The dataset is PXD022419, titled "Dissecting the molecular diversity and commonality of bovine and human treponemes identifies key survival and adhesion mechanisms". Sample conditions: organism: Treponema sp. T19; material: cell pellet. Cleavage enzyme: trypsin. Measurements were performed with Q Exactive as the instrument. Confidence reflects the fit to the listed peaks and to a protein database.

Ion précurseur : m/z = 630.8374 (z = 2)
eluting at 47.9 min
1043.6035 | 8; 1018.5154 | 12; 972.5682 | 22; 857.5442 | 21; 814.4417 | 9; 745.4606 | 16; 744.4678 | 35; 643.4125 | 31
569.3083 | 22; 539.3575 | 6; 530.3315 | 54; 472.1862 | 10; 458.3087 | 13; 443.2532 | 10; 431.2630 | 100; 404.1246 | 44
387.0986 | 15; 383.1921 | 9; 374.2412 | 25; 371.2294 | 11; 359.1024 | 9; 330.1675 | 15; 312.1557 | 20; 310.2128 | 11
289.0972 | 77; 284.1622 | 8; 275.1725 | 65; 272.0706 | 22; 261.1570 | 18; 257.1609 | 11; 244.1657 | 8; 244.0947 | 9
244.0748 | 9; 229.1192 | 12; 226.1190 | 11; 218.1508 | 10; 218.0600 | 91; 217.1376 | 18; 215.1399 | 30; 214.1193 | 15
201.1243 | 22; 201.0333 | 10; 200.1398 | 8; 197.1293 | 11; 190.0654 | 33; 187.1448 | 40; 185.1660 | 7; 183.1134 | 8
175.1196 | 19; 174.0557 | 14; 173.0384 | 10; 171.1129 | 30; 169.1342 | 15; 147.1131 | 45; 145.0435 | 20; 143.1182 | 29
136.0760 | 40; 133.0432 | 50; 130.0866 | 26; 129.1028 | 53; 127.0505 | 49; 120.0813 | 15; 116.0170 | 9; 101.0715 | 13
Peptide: C[Carbamidomethyl]GADLTLVGVGAK
Posterior probability: 0.99
Calculated mass: 1259.6544 Da
Explained intensity: 66%
Cleavages seen: 11 of 12
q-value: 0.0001
Protein: DJ-1 family protein (HMPREF9195_01495, A0AA87NQ59)
Precursor neutral mass: 1259.660 Da
Peaks accounted for: y1-H2O (129.1028) | y1-NH3 (130.0866) | a1 (133.0432) | y1 (147.1131) | int LT-CO (187.1448) | a2 (190.0654) | int LT-H2O (197.1293) | y2-H2O (200.1398) | y2-NH3 (201.1243) | int GVG (214.1193) | int LT (215.1399) | b2 (218.0600) | y2 (218.1508) | int DL (229.1192) | int GAD (244.0947) | y3-H2O (257.1609) | y3 (275.1725) | b3 (289.0972) | int DLT-H2O (312.1557) | int DLT (330.1675) | int TLVG (371.2294) | y4 (374.2412) | b4 (404.1246) | y5 (431.2630) | int DLTL (443.2532) | y6 (530.3315) | y7 (643.4125) | y8 (744.4678) | y9 (857.5442) | y10 (972.5682) | y11 (1043.6035)